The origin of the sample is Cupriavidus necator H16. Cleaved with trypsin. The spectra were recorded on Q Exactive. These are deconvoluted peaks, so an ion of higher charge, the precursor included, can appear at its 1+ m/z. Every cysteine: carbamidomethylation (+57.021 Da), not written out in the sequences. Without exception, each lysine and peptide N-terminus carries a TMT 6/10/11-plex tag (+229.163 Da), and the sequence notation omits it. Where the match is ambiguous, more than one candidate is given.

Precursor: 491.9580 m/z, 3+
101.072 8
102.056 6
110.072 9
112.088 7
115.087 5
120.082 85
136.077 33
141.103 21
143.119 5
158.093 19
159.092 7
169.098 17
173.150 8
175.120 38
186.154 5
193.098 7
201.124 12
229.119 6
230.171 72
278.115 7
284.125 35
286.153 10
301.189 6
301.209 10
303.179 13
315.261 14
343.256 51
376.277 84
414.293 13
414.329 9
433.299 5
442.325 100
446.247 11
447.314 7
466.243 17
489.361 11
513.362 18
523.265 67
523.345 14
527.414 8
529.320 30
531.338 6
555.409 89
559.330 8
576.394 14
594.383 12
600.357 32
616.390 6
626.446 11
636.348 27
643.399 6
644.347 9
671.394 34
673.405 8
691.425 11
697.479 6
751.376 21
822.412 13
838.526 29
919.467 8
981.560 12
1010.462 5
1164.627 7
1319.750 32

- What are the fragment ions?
  175.120 [y1 +R], 303.179 [y3 +GA], 466.243 [y4 +Y], 523.265 [y5 +G], 636.348 [y6 +L], 751.376 [y7 +D], 822.412 [y8 +A], 919.467 [y9 +P], 343.256 [b1 +L], 442.325 [b2 +V], 555.409 [b3 +I], 838.526 [b6 +PAD], 158.093 [y1-NH3], 286.153 [y3-NH3], 315.261 [a1], 414.329 [a2], 527.414 [a3], 141.103 [int PA-CO], 169.098 [int PA], 201.124 [int DL-CO], 229.119 [int DL], 278.115 [int GYG], 284.125 [int PAD], 112.088 [imm(R-NH3)], 136.077 [imm(Y)], 230.171 [tag ion]

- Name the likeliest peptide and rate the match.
  LVIPADLGYGAR
Confidence in the match: 99%

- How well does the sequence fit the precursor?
  The error is -2.2 ppm, given a calculated m/z of 491.9591.